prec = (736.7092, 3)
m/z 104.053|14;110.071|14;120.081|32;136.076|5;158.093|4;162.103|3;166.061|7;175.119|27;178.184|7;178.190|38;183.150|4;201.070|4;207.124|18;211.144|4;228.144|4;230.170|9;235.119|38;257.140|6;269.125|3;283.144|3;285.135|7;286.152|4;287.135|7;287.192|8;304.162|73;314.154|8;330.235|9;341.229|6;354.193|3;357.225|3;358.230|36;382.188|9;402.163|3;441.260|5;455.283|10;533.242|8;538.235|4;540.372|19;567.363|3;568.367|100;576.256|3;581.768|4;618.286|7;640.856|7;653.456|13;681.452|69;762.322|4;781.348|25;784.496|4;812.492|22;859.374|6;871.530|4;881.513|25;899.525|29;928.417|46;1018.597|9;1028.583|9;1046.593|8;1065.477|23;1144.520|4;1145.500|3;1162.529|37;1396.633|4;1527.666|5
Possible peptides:
1. [+229.1629]-GAPIIMSFPHFYQADER (prob. 99%)
PTMs: a TMT 6/10/11-plex tag on the N-terminus
Precursor error: +1.0 ppm
Matched intensity: 88%
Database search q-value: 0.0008
Protein match: Lysosome membrane protein 2 (SCARB2, Q14108)
Protein positions: 332-348
Taxon: Homo sapiens
Peptide ends: one end was not made by the enzyme
Order not fixed by the main ion series: Q13-D15
Marked peaks: 104.053: imm M, 110.071: imm H, 120.081: imm F, 136.076: imm Y, 158.093: y1-NH3, 175.119: y1, 183.150: int PI-CO, 207.124: int PH-CO, 211.144: int PI, 230.170: cleaved tag, 235.119: int PH, 257.140: int HF-CO, 285.135: int HF, 286.152: y2-H2O, 287.135: y2-NH3, 287.192: b1, 304.162: y2, 330.235: a2, 358.230: b2, 382.188: int FPH, 402.163: y3-NH3, 455.283: b3, 533.242: y8++, 540.372: a4, 568.367: b4, 576.256: int HFYQ, 581.768: y9++, 618.286: y5, 640.856: b10++, 653.456: a5, 681.452: b5, 781.348: y6, 784.496: a6, 812.492: b6, 871.530: a7, 881.513: b7-H2O, 899.525: b7, 928.417: y7, 1018.597: a8, 1028.583: b8-H2O, 1046.593: b8, 1065.477: y8, 1144.520: y9-H2O, 1145.500: y9-NH3, 1162.529: y9, 1396.633: y11, 1527.666: y12

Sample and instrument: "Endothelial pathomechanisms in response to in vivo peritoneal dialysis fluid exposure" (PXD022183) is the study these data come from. The sample derives from Homo sapiens. The proteins underwent trypsin digestion. Spectra were acquired by HCD fragmentation; the instrument was Q Exactive.